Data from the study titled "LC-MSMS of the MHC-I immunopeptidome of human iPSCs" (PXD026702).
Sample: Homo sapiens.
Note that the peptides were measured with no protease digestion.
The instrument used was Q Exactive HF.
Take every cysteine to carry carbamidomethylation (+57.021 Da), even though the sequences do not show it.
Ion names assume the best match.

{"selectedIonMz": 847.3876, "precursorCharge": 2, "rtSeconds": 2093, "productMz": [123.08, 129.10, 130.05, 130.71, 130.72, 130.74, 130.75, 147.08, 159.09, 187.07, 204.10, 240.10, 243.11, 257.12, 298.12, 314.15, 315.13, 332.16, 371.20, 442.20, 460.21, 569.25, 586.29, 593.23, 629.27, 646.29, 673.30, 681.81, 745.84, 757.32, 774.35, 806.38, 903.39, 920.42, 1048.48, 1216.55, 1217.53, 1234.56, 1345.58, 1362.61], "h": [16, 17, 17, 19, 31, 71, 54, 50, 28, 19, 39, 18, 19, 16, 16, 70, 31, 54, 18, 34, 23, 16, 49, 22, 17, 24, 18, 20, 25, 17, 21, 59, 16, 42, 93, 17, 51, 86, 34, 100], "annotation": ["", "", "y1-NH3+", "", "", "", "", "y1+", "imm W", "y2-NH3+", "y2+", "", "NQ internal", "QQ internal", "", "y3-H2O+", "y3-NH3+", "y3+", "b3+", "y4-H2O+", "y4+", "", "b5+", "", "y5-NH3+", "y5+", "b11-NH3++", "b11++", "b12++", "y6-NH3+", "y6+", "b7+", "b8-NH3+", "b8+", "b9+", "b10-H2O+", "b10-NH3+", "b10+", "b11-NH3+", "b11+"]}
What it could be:
* KNQSQGYNQWQQGQ, 0.99
Mods: none
Elemental formula: C71H104N24O25
Theoretical neutral mass: 1692.7604 Da
Precursor mass error: +0.1 ppm
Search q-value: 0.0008
Protein match: Heterogeneous nuclear ribonucleoprotein U (HNRNPU, Q00839)
Position in protein: 796-809
Observed mass: 1692.761 Da
Stretches of unproven order: K1-Q3, S4-Q5, G6-Y7